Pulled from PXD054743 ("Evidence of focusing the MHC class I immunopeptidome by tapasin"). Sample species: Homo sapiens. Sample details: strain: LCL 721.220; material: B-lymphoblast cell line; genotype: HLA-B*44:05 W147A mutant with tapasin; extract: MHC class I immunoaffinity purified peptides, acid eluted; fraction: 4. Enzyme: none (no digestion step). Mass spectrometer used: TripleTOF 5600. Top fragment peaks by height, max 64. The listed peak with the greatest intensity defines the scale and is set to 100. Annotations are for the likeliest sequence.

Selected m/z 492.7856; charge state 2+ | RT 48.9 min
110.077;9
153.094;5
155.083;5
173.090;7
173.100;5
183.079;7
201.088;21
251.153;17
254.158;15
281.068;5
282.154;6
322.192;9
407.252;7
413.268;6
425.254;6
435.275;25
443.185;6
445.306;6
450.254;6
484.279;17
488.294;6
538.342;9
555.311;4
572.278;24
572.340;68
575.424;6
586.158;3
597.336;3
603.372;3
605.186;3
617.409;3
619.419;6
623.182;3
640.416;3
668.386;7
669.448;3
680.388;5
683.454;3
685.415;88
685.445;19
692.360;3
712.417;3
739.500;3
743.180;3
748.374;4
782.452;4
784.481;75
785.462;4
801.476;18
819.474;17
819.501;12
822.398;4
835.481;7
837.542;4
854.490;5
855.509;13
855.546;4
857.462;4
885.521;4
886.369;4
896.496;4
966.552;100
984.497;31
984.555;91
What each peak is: y2 +RF (322.192); y3 +L (435.275); y4 +H (572.340); y5 +L (685.415); y6 +V (784.481); y7 +A (855.509); b2 +EA (201.088); b7 (819.474); y4-NH3 (555.311); y5-NH3 (668.386); b2-H2O (183.079); b3-H2O (282.154); b7-H2O (801.476); a2 (173.090); prec-NH3 2+ (484.279); prec (984.555); internal-LH (251.153); internal-HLR (407.252)
Peptide: EAVLHLRF [near certain]
Modifications: none
Calculated mass: 983.5553 Da
Precursor error: +1.4 ppm
Matched intensity: 56%
Backbone bonds with an ion: 7 of 7
Observed mass: 983.557 Da